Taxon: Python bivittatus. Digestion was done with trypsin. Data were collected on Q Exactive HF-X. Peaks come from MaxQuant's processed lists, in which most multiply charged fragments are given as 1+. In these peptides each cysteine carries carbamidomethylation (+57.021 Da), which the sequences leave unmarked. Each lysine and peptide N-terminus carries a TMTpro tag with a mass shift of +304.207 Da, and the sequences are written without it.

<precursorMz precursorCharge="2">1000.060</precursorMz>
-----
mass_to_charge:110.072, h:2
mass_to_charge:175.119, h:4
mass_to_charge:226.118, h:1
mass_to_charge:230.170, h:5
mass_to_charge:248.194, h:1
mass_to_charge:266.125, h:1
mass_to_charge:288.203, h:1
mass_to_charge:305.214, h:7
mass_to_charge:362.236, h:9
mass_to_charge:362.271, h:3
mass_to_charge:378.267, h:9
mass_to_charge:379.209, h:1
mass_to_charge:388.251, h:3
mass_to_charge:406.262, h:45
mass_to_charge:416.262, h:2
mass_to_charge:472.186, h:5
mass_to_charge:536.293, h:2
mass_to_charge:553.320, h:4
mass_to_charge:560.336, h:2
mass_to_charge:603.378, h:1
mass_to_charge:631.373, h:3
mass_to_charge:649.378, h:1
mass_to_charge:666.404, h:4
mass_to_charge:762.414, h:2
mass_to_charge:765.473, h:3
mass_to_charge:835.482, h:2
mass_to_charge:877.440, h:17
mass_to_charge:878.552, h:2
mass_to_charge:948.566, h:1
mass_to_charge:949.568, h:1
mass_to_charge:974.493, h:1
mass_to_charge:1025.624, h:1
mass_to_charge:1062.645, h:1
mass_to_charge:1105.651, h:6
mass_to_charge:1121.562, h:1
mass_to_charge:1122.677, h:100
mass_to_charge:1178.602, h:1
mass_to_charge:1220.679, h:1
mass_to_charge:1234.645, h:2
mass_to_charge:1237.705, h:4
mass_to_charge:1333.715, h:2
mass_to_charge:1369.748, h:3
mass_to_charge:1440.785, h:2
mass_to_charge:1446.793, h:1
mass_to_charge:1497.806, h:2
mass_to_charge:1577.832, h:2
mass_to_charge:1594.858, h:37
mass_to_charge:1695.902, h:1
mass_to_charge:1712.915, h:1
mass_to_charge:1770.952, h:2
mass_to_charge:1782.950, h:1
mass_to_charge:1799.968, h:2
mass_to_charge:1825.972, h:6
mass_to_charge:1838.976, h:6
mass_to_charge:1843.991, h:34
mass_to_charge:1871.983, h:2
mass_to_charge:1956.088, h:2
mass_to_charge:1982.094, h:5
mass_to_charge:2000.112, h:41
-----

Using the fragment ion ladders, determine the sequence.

For precursor m/z 1000.060 and charge 2+: neutral mass 1998.105 Da.

y series | from C-terminus | start H2O + H+ (19.018):
y1 175.119: +156.101 = R
y2 288.203: +113.084 = L/I
y3 416.262: +128.059 = Q
y4 553.320: +137.058 = H
y5 666.404: +113.084 = L/I
y6 765.473: +99.069 = V
y7 878.552: +113.079 = L/I
y8 1025.624: +147.072 = F
y9 1122.677: +97.053 = P
y10 1237.705: +115.028 = D
Intact peptide (MH+) less the final y ion: 761.41 = an unresolved gap

With a proton (1.007) as the starting point, the b ladder from the N-terminus reads:
b1 406.262: +405.255 = T with the terminal +304.21
b3 560.336: +154.074 = a gap that fits G + P (order open)
b4 631.373: +71.037 = A
b5 762.414: +131.041 = M
b6 877.440: +115.026 = D
b7 974.493: +97.053 = P
b8 1121.562: +147.069 = F
b9 1234.645: +113.083 = L/I
b10 1333.715: +99.070 = V
b11 1446.793: +113.078 = L/I

That gives T<154.074>AMDPFLVLHQLR; these steps do not settle the rest. Read L as L or I.

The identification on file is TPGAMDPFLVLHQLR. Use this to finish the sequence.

PG accounts for the 154.074 gap (calc. 154.074).
The peptide's calculated mass is 1998.105 Da.

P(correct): 99%
Assigned peaks: immonium H = 110.072, y1 = 175.119, internal-PGA = 226.118, internal-HQ = 266.125, y2 = 288.203, whole tag = 305.214, a1 = 378.267, internal-LHQ = 379.209, b1 = 406.262, y3 = 416.262, internal-PGAMD = 472.186, y4-NH3 = 536.293, y4 = 553.320, b3 = 560.336, a4 = 603.378, b4 = 631.373, y5-NH3 = 649.378, y5 = 666.404, b5 = 762.414, y6 = 765.473, b6 = 877.440, y7 = 878.552, b7 = 974.493, y8 = 1025.624, y9-NH3 = 1105.651, b8 = 1121.562, y9 = 1122.677, y10-NH3 = 1220.679, b9 = 1234.645, y10 = 1237.705, b10 = 1333.715, b11 = 1446.793